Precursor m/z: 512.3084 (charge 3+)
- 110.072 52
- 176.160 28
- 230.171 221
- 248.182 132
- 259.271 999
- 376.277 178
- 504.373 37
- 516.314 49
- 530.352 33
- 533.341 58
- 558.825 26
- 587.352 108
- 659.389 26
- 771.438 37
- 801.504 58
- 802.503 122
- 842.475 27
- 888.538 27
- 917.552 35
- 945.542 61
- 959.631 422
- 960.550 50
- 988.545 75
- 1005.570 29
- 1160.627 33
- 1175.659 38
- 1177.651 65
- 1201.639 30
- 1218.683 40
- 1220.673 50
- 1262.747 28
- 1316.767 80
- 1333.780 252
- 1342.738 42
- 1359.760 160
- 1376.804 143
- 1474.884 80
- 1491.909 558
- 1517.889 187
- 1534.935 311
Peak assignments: 376.277 is y1, 1005.570 is y7, 1177.651 is y9, 530.352 is b3, 659.389 is b4, 988.545 is y7-NH3, 1160.627 is y9-NH3, 230.171 is whole tag
Best hit: [TMT6plex]-KTAENTAITK[TMT6plex], 20%; K[TMT6plex]TAENTAITK[TMT6plex], 10%
The doubt is over which residue is modified.
Observed mass: 1533.903 Da

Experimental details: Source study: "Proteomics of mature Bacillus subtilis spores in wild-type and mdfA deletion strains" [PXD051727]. The biological source of the sample is Bacillus subtilis PY79. Sample conditions: strain: PY79; material: mature spores; extract: high pH reversed-phase peptide fraction; fraction: 6. Protein digestion was performed with trypsin. Instrument of acquisition: Orbitrap Fusion.